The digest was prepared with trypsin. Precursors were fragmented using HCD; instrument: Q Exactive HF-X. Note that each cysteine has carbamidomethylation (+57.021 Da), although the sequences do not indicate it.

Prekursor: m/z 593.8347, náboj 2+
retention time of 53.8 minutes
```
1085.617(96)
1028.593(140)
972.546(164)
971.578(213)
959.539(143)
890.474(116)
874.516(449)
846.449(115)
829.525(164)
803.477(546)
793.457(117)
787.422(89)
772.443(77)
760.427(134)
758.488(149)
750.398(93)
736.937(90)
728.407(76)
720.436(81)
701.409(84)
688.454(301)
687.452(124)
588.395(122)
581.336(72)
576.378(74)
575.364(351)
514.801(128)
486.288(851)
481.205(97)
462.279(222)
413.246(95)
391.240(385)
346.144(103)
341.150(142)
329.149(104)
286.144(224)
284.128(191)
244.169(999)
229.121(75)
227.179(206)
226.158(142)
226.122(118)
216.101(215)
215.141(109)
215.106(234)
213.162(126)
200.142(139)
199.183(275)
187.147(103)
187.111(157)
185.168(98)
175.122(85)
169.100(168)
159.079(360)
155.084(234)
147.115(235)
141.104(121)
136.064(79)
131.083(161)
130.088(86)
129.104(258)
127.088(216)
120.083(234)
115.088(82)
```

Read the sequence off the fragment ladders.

Precursor: m/z 593.8347; charge: 2+; neutral mass: 1185.655 Da.

Beginning at water plus a proton (19.018), read the y ions from the C-terminus:
y1 147.115: +128.097 = K
y2 244.169: +97.054 = P
y3 391.240: +147.071 = F
y4 462.279: +71.039 = A
y5 575.364: +113.085 = L/I
y6 688.454: +113.090 = L/I
y7 803.477: +115.023 = D
y8 874.516: +71.039 = A
y9 971.578: +97.062 = P
y10 1028.593: +57.015 = G
y11 1085.617: +57.024 = G
Last y -> MH+ (whole peptide): 101.05 = T

The b ladder begins at 1.007 (a proton) and is read from the N-terminus:
b2 159.079: +158.072 = a gap that may be A + S, or G + T (this step gives no order)
b3 216.101: +57.022 = G

Spectrum assigned to TGGPADILAFPK (calc. 1185.639 Da). The masses do not tell L from I, so that choice is not read from the ladders.

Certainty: 0.99
Peak assignments:
immonium F: 120.083
internal-GP-CO: 127.088
y1-H2O: 129.104
y1-NH3: 130.088
a2: 131.083
internal-PA-CO: 141.104
y1: 147.115
internal-GP: 155.084
b2: 159.079
internal-PA: 169.100
internal-IL-CO: 199.183
b3: 216.101
internal-GPA: 226.122
y2-H2O: 226.158
internal-IL: 227.179
internal-DI: 229.121
y2: 244.169
internal-PAD: 284.128
internal-GPAD: 341.150
y3: 391.240
internal-ADIL: 413.246
y4: 462.279
y9^2+: 486.288
y10^2+: 514.801
y5: 575.364
internal-PADILA: 581.336
y6: 688.454
y7: 803.477
y8: 874.516
y9: 971.578
y10: 1028.593
y11: 1085.617